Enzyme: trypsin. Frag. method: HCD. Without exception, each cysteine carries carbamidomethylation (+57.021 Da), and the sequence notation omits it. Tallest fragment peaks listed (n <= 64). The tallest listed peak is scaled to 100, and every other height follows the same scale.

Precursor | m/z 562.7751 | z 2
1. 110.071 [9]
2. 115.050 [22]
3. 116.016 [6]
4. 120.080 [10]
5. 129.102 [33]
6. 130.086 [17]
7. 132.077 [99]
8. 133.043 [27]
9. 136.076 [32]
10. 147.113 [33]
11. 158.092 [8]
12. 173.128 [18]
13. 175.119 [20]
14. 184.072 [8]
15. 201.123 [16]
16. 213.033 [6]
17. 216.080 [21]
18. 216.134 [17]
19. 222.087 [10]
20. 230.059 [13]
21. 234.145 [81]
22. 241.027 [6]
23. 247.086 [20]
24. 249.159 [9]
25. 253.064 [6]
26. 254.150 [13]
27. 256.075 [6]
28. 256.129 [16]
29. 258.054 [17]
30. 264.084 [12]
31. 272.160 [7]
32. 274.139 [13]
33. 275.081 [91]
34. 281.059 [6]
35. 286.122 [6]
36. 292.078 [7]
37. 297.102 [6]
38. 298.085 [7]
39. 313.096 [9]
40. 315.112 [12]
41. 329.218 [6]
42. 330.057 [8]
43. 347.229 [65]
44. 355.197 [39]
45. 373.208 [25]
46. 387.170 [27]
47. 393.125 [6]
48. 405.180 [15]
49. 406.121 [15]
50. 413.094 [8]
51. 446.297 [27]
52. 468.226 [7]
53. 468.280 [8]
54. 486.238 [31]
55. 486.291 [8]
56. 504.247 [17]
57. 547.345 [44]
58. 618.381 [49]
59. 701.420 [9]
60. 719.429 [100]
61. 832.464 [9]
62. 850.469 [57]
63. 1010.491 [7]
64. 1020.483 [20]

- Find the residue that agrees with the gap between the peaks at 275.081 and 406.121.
  Taking the difference yields 131.040, in agreement with methionine (M), residue mass 131.040.

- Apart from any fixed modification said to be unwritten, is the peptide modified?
  Negative.

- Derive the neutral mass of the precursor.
  By the relation M = (m/z − 1.00728) × 2, M is 1123.536 Da.

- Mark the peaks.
  147.113 y1 +K | 234.145 y2 +S | 347.229 y3 +I | 446.297 y4 +V | 547.345 y5 +T | 618.381 y6 +A | 719.429 y7 +T | 850.469 y8 +M | 1010.491 y9 +C | 275.081 b2 +NC | 406.121 b3 +M | 129.102 y1-H2O | 130.086 y1-NH3 | 216.134 y2-H2O | 329.218 y3-H2O | 701.420 y7-H2O | 832.464 y8-H2O | 258.054 b2-NH3 | 247.086 a2 | 173.128 int. TV-CO | 201.123 int. TV | 254.150 int. ATV-H2O | 256.129 int. TAT-H2O | 264.084 int. CM-CO | 272.160 int. ATV | 274.139 int. TAT | 292.078 int. CM | 373.208 int. TATV | 393.125 int. CMT | 405.180 int. MTAT | 133.043 immonium C(cam)

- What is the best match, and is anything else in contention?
  NCMTATVISK (confidence 0.99)

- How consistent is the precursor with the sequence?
  Theoretical m/z = 562.7756, thus error = -0.8 ppm.

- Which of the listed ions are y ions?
  y1, y2, y3, y4, y5, y6, y7, y8 and y9.

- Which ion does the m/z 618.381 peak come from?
  m/z 618.381, ion y6, the last 6 residues (ATVISK), charge 1+.